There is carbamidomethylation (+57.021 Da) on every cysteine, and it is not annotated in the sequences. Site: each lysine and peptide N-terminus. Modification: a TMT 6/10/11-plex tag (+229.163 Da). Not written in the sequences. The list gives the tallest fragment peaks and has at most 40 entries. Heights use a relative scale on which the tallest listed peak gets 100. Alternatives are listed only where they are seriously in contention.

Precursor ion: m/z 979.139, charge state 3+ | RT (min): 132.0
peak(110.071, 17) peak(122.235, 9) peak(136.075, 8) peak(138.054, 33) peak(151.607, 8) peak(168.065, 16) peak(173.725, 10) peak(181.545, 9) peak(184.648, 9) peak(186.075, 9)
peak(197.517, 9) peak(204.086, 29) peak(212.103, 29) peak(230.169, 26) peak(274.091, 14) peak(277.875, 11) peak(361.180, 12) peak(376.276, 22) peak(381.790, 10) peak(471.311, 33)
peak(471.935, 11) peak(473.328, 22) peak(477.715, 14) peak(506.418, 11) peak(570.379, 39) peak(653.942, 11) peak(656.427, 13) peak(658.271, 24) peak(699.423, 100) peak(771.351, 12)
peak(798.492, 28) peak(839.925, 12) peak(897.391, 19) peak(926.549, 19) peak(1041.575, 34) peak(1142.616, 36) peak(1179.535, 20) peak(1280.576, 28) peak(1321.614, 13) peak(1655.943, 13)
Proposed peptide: GIAVEVQDTPNACATFNFLCHEGR
Confidence: secure, 99%
Mods: only the fixed ones
Bond coverage: 12 of 23
Source protein: NADH dehydrogenase [ubiquinone] 1 alpha subcomplex assembly factor 3 (NDUFAF3, A0ABI8ASU1)
Residues: 145-168
Protein's organism: Felis catus
Interpreted peaks: 110.071 imm. H, 212.103 int PN, 230.169 intact tag, 361.180 y(3), 471.311 b(3), 570.379 b(4), 658.271 y(5), 699.423 b(5), 771.351 y(6), 798.492 b(6), 897.391 y(15)++, 926.549 b(7), 1041.575 b(8), 1142.616 b(9), 1179.535 y(9), 1280.576 y(10)

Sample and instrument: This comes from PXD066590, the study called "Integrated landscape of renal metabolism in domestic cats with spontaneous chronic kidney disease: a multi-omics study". The sample derives from Felis catus. The sample: material: kidney cortex. Protease used: trypsin. Instrument: Orbitrap Fusion Lumos.